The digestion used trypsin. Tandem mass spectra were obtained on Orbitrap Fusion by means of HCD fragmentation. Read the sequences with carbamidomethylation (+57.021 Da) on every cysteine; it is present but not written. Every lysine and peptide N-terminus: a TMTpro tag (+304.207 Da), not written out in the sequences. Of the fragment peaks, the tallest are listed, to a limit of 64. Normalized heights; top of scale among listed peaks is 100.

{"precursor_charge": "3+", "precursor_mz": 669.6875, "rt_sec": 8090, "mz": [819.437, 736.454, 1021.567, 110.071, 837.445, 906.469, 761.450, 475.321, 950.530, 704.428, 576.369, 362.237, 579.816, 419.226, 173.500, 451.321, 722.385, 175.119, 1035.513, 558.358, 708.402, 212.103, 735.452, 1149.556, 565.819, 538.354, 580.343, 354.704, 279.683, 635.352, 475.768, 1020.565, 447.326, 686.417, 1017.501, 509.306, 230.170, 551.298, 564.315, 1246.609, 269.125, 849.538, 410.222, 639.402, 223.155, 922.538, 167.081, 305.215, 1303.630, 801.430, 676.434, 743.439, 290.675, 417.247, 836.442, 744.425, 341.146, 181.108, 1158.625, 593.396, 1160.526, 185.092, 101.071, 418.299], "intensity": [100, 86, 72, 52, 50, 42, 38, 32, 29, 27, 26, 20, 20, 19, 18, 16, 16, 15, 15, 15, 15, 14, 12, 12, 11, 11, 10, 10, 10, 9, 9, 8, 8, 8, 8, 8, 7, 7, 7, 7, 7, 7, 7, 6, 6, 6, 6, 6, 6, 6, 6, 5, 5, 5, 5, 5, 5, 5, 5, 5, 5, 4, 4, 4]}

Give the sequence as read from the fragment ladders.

With m/z 669.6875 and charge 3+, the precursor has a neutral mass of 2006.041 Da.

For the y series, read from the C-terminus and start from water plus a proton (19.018):
y1 175.119: +156.101 = R
y3 417.247: +242.128 = tentatively E + L/I, order unknown
y4 564.315: +147.068 = F
y5 635.352: +71.037 = A
y6 722.385: +87.033 = S
y7 819.437: +97.052 = P
y8 906.469: +87.032 = S
y9 1035.513: +129.044 = E
y10 1149.556: +114.043 = N
y11 1246.609: +97.053 = P
y12 1303.630: +57.021 = G
Subtracting the last y ion from MH+: 703.42 = residues left unassigned

Reading from the N-terminal end, the b series starts at a proton (1.007):
b1 362.237: +361.230 = G with the terminal +304.21
b2 475.321: +113.084 = L/I
b3 576.369: +101.048 = T
b4 704.428: +128.059 = Q
b5 761.450: +57.022 = G

What the steps support is GLTQGPNESPSAF[gap 242.128]R; they leave the rest open. Mass does not tell L from I, so L stands for either.

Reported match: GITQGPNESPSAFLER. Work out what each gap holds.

242.128 Da is LE, whose residues add up to 242.127.
Total: 2006.039 Da calculated, 2006.041 Da from the precursor.

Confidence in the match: confident, 99%
Assignments: 101.071 = Imm-Q, 167.081 = internal-SP-18, 175.119 = y1, 185.092 = internal-SP, 212.103 = internal-PN, 269.125 = internal-GPN, 305.215 = whole tag, 341.146 = internal-PNE, 362.237 = b1, 410.222 = y7^2, 417.247 = y3, 447.326 = a2, 475.321 = b2, 558.358 = b3-18, 564.315 = y4, 576.369 = b3, 635.352 = y5, 676.434 = a4, 686.417 = b4-18, 704.428 = b4, 722.385 = y6, 743.439 = b5-18, 744.425 = b5-17, 761.450 = b5, 801.430 = y7-18, 819.437 = y7, 906.469 = y8, 1017.501 = y9-18, 1035.513 = y9, 1149.556 = y10, 1246.609 = y11, 1303.630 = y12